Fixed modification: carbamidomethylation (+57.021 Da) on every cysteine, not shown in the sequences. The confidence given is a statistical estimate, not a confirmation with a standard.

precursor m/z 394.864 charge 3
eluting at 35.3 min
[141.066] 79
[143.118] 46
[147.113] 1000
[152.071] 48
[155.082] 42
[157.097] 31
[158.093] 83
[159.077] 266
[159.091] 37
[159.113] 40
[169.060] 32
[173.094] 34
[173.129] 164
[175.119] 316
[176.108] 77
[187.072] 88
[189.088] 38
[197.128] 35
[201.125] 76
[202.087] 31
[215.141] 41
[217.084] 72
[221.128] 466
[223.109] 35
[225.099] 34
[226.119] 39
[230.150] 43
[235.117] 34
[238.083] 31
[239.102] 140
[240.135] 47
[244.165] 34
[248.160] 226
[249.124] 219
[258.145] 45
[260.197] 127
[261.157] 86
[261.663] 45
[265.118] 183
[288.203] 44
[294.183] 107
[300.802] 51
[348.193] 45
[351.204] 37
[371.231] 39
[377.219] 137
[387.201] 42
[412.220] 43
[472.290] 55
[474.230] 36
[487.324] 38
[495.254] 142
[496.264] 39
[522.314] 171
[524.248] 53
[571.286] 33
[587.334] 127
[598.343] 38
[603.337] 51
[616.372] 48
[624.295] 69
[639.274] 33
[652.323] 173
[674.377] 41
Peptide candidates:
* DAENHEVQLK (confidence 0.99)
Modifications: none
Elemental formula: C49H79N15O19
Explained intensity: 29%
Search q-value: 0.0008
Protein: Nuclear migration protein nudC (Nudc, Q63525)
Protein positions: 124-133
Organism: Rattus norvegicus
Precursor neutral mass: 1181.570 Da
Residues whose order the peaks leave open: D1-A2, E3-N4, V7-Q8
Assignments: [(147.113, "y1"), (260.197, "y2"), (487.324, "y4"), (244.165, "y4²⁺"), (616.372, "y5"), (377.219, "y6²⁺"), (187.072, "b2"), (371.231, "y3-NH3"), (169.060, "b2-H2O"), (159.077, "a2")]

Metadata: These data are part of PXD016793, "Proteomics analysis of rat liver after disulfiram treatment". Material from Rattus norvegicus was analysed. Recorded for this sample: strain: Sprague-Dawley; material: liver; treatment: none (standard diet alone); dose: 0 mg/kg body weight; medium: standard diet; time: 12 weeks. Proteolysis: trypsin. The spectra come from Q Exactive, and fragmentation was by HCD.